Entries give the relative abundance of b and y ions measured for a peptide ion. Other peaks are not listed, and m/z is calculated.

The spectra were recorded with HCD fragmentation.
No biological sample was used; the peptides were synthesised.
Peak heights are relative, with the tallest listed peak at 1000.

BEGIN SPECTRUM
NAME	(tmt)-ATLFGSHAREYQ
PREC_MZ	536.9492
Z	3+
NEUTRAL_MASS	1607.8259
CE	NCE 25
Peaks
> [147.0764,430] = y1
> [310.1397,120] = y2
> [402.1934,600] = y6++
> [402.2550,60] = b2
> [445.7094,270] = y7++
> [472.2636,510] = b7++
> [474.2201,280] = y8++
> [507.7821,170] = b8++
> [515.3391,570] = b3
> [547.7543,230] = y9++
> [585.8327,90] = b9++
> [595.2834,190] = y4
> [650.3540,270] = b10++
> [662.4075,190] = b4
> [666.3206,690] = y5
> [719.4290,300] = b5
> [731.8857,1000] = b11++
> [803.3795,190] = y6
> [806.4610,410] = b6
> [890.4115,90] = y7
> [947.4330,180] = y8
END SPECTRUM

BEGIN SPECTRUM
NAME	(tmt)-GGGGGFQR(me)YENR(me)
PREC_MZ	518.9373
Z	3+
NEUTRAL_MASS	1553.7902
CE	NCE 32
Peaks
> [189.1346,400] = y1
> [287.1917,30] = b1
> [298.1454,40] = y4++
> [303.1775,870] = y2
> [344.2131,20] = b2
> [383.2037,30] = y5++
> [401.2346,20] = b3
> [432.2201,150] = y3
> [447.2330,30] = y6++
> [458.2561,160] = b4
> [480.7643,200] = b8++
> [515.2775,770] = b5
> [562.2960,60] = b9++
> [595.2834,490] = y4
> [606.2994,20] = y10++
> [626.8173,1000] = b10++
> [634.8102,100] = y11++
> [662.3459,360] = b6
> [683.8387,450] = b11++
> [790.4045,160] = b7
END SPECTRUM

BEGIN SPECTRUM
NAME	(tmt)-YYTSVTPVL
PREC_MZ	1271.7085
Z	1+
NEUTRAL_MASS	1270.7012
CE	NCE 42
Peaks
> [231.1703,40] = y2
> [328.2231,20] = y3
> [393.2336,1000] = b1
> [556.2969,540] = b2
> [657.3445,540] = b3
> [744.3766,480] = b4
> [843.4450,50] = b5
> [944.4927,20] = b6
END SPECTRUM

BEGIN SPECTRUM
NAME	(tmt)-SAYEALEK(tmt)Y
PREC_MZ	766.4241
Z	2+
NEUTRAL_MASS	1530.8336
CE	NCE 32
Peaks
> [317.2022,440] = b1
> [388.2393,460] = b2
> [539.3391,660] = y2
> [551.3027,470] = b3
> [668.3817,470] = y3
> [675.8871,840] = b8++
> [680.3453,920] = b4
> [751.3824,1000] = b5
> [781.4657,380] = y4
> [852.5028,700] = y5
> [864.4664,670] = b6
> [981.5454,510] = y6
> [993.5090,840] = b7
> [1144.6088,520] = y7
> [1215.6459,430] = y8
END SPECTRUM

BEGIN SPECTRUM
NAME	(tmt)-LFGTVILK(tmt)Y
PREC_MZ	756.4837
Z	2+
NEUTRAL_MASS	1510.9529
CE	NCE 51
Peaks
> [343.2543,1000] = b1
> [490.3227,440] = b2
> [539.3391,180] = y2
> [547.3442,750] = b3
> [648.3918,950] = b4
> [652.4232,100] = y3
> [747.4603,320] = b5
> [765.5072,50] = y4
> [860.5443,80] = b6
END SPECTRUM

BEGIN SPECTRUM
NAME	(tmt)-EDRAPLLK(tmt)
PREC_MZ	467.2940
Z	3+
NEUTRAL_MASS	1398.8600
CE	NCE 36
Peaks
> [245.1835,20] = y2++
> [315.6741,840] = b3++
> [350.2520,120] = y4++
> [351.1926,100] = b4++
> [359.2128,160] = b1
> [376.2757,870] = y1
> [399.7190,50] = b5++
> [456.2610,110] = b6++
> [463.8211,390] = y6++
> [474.2397,390] = b2
> [489.3598,1000] = y2
> [512.8030,110] = b7++
> [521.3345,290] = y7++
> [602.4438,320] = y3
> [630.3409,50] = b3
> [699.4966,510] = y4
> [701.3780,20] = b4
> [770.5338,210] = y5
> [911.5148,40] = b6
> [1024.5989,40] = b7
END SPECTRUM

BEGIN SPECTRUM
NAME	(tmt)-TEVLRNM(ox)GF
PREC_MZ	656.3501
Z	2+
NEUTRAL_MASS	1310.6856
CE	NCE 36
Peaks
> [166.0863,241] = y1
> [223.1077,185] = y2
> [331.2179,259] = b1
> [370.1431,37] = y3
> [414.7607,500] = b5++
> [460.2605,685] = b2
> [471.7821,333] = b6++
> [484.1860,37] = y4
> [545.2999,56] = b7++
> [559.3289,1000] = b3
> [573.8105,130] = b8++
> [672.4130,907] = b4
> [753.3712,74] = y6
> [828.5141,130] = b5
> [852.4396,130] = y7
> [981.4822,130] = y8
> [1089.5924,778] = b7
END SPECTRUM

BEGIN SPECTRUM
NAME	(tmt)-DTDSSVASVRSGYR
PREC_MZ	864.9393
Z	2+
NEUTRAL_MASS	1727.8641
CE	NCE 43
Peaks
> [175.1190,590] = y1
> [345.1971,580] = b1
> [395.2037,100] = y3
> [446.2448,110] = b2
> [482.2358,270] = y4
> [561.2718,1000] = b3
> [584.8071,320] = y11++
> [642.3206,80] = y12++
> [648.3038,230] = b4
> [692.8444,200] = y13++
> [696.3519,90] = b12++
> [735.3358,370] = b5
> [834.4042,230] = b6
> [905.4413,230] = b7
> [992.4734,100] = b8
END SPECTRUM

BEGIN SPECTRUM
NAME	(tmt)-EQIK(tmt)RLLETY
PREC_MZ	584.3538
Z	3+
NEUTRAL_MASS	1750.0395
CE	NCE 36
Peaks
> [182.0812,1000] = y1
> [283.1288,978] = y2
> [359.2128,478] = b1
> [479.3103,630] = b4++
> [487.2714,696] = b2
> [557.3608,261] = b5++
> [632.8950,152] = y8++
> [670.4449,261] = b7++
> [696.9243,870] = y9++
> [734.9662,478] = b8++
END SPECTRUM

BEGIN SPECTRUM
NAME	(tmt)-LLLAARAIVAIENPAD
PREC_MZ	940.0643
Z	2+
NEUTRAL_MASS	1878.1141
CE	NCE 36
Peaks
> [205.0819,50] = y2
> [302.1347,680] = y3
> [343.2543,230] = b1
> [416.1776,90] = y4
> [456.3383,190] = b2
> [526.3631,70] = b8++
> [545.2202,20] = y5
> [569.4224,110] = b3
> [575.8973,170] = b9++
> [611.4158,450] = b10++
> [640.4595,70] = b4
> [658.3043,10] = y6
> [667.9579,330] = b11++
> [711.4966,40] = b5
> [729.3414,10] = y7
> [732.4792,780] = b12++
> [789.5007,1000] = b13++
> [838.0270,120] = b14++
> [867.5977,30] = b6
> [873.5456,130] = b15++
> [938.6348,20] = b7
> [1051.7189,80] = b8
> [1150.7874,120] = b9
> [1168.6321,20] = y11
> [1221.8245,190] = b10
> [1239.6692,40] = y12
> [1310.7063,90] = y13
> [1334.9086,140] = b11
> [1423.7904,90] = y14
> [1463.9510,260] = b12
> [1536.8744,110] = y15
> [1577.9940,330] = b13
END SPECTRUM

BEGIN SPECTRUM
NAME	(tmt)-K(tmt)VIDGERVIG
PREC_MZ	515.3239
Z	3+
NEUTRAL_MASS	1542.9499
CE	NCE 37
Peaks
> [294.2177,190] = b1++
> [343.7519,240] = b2++
> [400.2939,100] = b3++
> [444.2929,230] = y4
> [457.8074,610] = b4++
> [486.3181,220] = b5++
> [550.8394,980] = b6++
> [630.3569,1000] = y6
> [745.3839,390] = y7
> [858.4680,220] = y8
> [957.5364,200] = y9
> [1100.6716,110] = b6
END SPECTRUM